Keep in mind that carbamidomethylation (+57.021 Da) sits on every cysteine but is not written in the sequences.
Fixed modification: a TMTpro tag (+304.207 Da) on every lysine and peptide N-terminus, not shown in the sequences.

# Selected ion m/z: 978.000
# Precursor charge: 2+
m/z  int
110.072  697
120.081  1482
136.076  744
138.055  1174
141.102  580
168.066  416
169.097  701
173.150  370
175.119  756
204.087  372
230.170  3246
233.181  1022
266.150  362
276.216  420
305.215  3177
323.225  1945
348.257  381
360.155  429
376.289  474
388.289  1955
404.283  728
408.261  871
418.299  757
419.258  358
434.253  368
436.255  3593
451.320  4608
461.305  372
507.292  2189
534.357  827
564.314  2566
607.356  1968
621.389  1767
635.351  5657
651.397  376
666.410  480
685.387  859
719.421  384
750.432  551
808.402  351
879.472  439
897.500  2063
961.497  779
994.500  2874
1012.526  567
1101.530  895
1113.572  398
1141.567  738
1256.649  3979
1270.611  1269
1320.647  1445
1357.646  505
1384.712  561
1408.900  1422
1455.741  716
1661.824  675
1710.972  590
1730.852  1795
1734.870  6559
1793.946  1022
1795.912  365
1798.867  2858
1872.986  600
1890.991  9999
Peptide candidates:
* MAGAPFDFESM(+15.99)K	secure
PTMs: oxidation on M11
Chemical formula: C75[13C]14H137N15[15N]4O25S2
Monoisotopic mass: 1953.9826 Da
Share of listed intensity explained: 50%
Bond coverage: 10 of 11
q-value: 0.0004
Source protein: Rab GDP dissociation inhibitor (GDI1, A0A9F2R8H3)
Organism: Python bivittatus
Precursor neutral mass: 1953.985 Da
Assignments: immonium F at 120.08, tag ion at 305.22, int. PFD at 360.16, a1 at 408.26, b1 at 436.26, y1 at 451.32, b2 at 507.29, y2-CH4SO at 534.36, b3 at 564.31, a4 at 607.36, y3-CH4SO at 621.39, b4 at 635.35, y3 at 685.39, y4-CH4SO at 750.43, b6 at 879.47, y5-CH4SO at 897.50, y5 at 961.50, b7 at 994.50, y6-CH4SO at 1012.53, a8 at 1113.57, b8 at 1141.57, y8-CH4SO at 1256.65, b9 at 1270.61, y8 at 1320.65, b10 at 1357.65, y10-CH4SO at 1384.71, y11-CH4SO at 1455.74

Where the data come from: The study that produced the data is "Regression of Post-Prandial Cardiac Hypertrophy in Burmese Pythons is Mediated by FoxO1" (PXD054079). The sample analysed here came from Python bivittatus. Sample details: material: heart ventricle tissue; mixed: pooled feeding timepoints (TMT multiplex). Proteins were digested with trypsin. Spectra from Q Exactive HF-X. Multiply charged fragments may be listed at their singly charged m/z, since the data were charge-deconvoluted.